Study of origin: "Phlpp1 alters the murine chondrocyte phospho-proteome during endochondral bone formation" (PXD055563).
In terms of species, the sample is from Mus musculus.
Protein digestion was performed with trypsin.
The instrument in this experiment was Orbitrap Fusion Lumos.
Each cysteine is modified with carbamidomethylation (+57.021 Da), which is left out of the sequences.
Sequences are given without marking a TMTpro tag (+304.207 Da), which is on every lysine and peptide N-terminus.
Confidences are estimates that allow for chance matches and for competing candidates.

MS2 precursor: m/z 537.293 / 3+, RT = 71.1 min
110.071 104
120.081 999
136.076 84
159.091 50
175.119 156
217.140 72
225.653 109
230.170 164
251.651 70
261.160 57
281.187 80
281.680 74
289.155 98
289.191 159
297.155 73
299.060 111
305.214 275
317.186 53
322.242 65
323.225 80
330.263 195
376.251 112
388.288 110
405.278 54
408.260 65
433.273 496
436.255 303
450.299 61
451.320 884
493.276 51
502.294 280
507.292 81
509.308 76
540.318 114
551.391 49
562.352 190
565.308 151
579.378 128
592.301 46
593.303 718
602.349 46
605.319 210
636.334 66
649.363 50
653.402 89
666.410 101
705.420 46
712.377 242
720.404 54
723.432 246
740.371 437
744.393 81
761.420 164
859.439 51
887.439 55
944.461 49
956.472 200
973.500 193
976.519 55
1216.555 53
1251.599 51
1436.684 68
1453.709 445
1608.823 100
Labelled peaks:
y1 451.320
y2 579.378
y3 666.410
y4 723.432
b1 433.273
b2 593.303
b3 740.371
b4 887.439
b5 944.461
y2-NH3 562.352
y2-NH3^2 281.680
y4-H2O 705.420
a1 405.278
a2 565.308
a3 712.377
a4 859.439
immonium F 120.081
intact tag 305.214
Sequence: QCFFGSQK (99%)
Modified residues: only the fixed ones; Calculated mass: 1608.8579 Da; Matched intensity: 51%; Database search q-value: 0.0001; Residues whose order the peaks leave open: none